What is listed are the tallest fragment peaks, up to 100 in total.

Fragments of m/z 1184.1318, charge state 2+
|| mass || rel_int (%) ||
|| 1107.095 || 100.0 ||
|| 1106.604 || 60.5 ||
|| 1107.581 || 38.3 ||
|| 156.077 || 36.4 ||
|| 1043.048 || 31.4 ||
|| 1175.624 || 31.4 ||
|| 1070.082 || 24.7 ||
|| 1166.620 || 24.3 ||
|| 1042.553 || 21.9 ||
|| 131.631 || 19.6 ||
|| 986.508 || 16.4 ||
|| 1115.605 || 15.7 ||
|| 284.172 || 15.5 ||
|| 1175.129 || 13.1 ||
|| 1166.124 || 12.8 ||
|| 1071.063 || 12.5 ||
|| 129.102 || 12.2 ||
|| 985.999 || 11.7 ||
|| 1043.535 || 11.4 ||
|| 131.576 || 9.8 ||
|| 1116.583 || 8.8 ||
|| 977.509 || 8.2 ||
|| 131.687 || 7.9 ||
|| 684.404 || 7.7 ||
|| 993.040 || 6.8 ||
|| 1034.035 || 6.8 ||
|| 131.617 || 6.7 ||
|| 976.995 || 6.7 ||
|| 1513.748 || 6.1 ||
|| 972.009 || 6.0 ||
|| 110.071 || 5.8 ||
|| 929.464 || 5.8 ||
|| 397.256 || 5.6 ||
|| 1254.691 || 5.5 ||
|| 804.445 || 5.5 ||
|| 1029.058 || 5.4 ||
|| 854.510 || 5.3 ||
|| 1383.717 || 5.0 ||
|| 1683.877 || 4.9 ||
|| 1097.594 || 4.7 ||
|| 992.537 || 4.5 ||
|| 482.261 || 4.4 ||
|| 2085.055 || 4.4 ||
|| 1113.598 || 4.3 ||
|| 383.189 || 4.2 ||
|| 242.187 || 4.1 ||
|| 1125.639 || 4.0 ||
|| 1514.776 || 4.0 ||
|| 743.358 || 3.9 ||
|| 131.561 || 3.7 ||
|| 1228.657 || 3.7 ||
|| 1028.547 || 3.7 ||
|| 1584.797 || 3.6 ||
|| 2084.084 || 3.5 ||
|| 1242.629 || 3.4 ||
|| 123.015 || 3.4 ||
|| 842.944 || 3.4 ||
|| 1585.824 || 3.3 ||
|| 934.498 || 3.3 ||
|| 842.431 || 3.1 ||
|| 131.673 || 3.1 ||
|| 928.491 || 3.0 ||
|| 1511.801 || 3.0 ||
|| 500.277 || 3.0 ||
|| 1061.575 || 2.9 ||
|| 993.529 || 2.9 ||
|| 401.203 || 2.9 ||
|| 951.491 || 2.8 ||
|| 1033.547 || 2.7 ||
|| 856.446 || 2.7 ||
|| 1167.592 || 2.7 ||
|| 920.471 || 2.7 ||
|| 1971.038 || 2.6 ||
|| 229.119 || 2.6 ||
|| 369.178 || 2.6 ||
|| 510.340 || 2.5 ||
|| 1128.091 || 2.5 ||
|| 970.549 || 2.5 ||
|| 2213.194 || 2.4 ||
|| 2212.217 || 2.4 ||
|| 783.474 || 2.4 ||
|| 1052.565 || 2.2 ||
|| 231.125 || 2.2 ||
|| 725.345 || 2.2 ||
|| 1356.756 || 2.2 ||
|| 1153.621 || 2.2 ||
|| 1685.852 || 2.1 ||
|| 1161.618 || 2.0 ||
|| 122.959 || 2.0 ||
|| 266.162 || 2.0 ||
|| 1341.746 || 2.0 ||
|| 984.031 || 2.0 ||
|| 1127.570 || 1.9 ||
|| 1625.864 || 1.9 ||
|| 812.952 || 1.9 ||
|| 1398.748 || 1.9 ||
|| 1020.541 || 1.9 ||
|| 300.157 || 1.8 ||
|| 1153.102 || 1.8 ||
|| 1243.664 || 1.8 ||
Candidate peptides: {"IDATVNELKEERDAVSSLLKH": "confident, 99%"}
Modifications: none
Formula: C101H171N29O36
Theoretical neutral mass: 2366.2442 Da
Backbone bonds with an ion: 18 of 20
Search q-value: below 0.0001
Protein: Malate dehydrogenase (mdh, B2UKY5)
Measured neutral mass: 2366.249 Da
Peak assignments:
* 1106.604 = b20(2+)
* 156.077 = y1
* 1043.048 = b19(2+) iso1
* 1175.624 = p-NH3(2+)
* 1070.082 = y19(2+)
* 1042.553 = b19(2+)
* 986.508 = b18(2+) iso1
* 284.172 = y2
* 1175.129 = p-H2O(2+)
* 985.999 = b18(2+)
* 977.509 = b18-NH3(2+)
* 684.404 = y6
* 1034.035 = b19-NH3(2+)
* 976.995 = b18-H2O(2+)
* 1513.748 = b13
* 110.071 = immonium H
* 929.464 = b17(2+)
* 397.256 = y3
* 1254.691 = y11
* 804.445 = y14-NH3(2+)
* 854.510 = y8
* 1383.717 = y12
* 1683.877 = b15
* 1097.594 = b20-H2O(2+)
* 482.261 = b5-H2O
* 1113.598 = b10
* 383.189 = b4-H2O
* 242.187 = int. LK
* 1125.639 = y10
* 743.358 = b7
* 1584.797 = b14
* 2084.084 = b19
* 1242.629 = b11
* 934.498 = y16(2+)
* 842.431 = b15(2+)
* 1511.801 = y13
* 500.277 = b5
* 1061.575 = y19-NH3(2+)
* 401.203 = b4
* 1033.547 = b19-H2O(2+)
* 856.446 = b8
* 920.471 = b17-H2O(2+)
* 1971.038 = b18
* 229.119 = b2
* 510.340 = y4
* 2212.217 = b20
* 783.474 = y7
* 725.345 = b7-H2O
* 266.162 = y2-H2O
* 984.031 = y17(2+)
* 1127.570 = y20(2+)
* 812.952 = y14(2+)
* 1398.748 = b12
* 300.157 = b3

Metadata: The specimen is from Akkermansia muciniphila ATCC BAA-835. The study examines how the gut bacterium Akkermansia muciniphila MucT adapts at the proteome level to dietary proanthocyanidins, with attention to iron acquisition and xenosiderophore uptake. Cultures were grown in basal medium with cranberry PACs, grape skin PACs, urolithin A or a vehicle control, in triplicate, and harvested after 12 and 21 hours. Sample details: strain: MucT (ATCC BAA-835); material: cells; medium: basal medium; treatment: vehicle control; time: 12 h. Digestion of the proteins employed trypsin. Setup: Orbitrap Exploris 480, HCD.